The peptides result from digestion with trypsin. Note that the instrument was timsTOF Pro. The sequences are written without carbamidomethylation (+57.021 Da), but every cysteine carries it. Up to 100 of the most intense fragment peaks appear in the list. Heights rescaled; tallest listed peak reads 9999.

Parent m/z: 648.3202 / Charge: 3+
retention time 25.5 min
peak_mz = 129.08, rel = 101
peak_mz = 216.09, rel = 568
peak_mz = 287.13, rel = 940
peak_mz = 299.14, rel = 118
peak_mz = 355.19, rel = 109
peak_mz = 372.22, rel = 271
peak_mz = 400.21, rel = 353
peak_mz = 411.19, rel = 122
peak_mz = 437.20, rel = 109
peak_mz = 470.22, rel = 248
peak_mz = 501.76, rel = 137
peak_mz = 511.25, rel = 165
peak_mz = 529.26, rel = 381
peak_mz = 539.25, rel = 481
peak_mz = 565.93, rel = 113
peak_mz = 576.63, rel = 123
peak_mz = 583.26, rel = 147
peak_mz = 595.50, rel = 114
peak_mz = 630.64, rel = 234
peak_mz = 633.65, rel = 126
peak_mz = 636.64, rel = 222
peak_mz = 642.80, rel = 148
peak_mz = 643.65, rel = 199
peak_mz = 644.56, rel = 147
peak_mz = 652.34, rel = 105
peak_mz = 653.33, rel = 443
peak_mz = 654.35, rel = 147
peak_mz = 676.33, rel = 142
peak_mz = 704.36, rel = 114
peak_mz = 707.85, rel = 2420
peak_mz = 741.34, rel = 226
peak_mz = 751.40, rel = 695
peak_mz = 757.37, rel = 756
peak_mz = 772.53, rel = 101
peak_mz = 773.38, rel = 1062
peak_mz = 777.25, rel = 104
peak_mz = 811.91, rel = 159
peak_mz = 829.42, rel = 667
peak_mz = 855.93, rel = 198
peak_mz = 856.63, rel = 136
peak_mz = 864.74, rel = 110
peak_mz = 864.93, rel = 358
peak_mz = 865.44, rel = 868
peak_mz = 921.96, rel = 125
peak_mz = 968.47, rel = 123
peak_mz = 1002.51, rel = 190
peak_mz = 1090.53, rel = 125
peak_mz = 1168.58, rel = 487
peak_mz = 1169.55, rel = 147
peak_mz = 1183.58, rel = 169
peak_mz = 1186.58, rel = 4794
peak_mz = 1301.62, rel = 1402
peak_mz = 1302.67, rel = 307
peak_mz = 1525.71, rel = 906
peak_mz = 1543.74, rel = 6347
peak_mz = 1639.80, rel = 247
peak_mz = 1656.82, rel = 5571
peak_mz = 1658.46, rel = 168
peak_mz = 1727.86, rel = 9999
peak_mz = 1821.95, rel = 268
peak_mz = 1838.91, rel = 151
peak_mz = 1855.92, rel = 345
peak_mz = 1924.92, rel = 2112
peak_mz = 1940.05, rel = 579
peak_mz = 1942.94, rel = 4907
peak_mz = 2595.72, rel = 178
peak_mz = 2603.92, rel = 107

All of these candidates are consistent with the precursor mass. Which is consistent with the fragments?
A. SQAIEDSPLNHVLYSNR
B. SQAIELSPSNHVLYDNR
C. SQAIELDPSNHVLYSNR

Choice C, SQAIELDPSNHVLYSNR.

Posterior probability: 99%
Fragment assignments: b2 at 216.09; b3 at 287.13; int PSN at 299.14; b4 at 400.21; y8(2+) at 501.76; b5-H2O at 511.25; b5 at 529.26; y4 at 539.25; y15(3+) at 576.63; y11-NH3(2+) at 642.80; y5 at 652.34; y12(2+) at 707.85; y6 at 751.40; b7 at 757.37; y15-NH3(2+) at 855.93; y8 at 1002.51; y10-H2O at 1168.58; y10-NH3 at 1169.55; y10 at 1186.58; y11 at 1301.62; y13-H2O at 1525.71; y13 at 1543.74; y14-NH3 at 1639.80; y14 at 1656.82; y15 at 1727.86; y16-NH3 at 1838.91; y16 at 1855.92; parent at 1942.94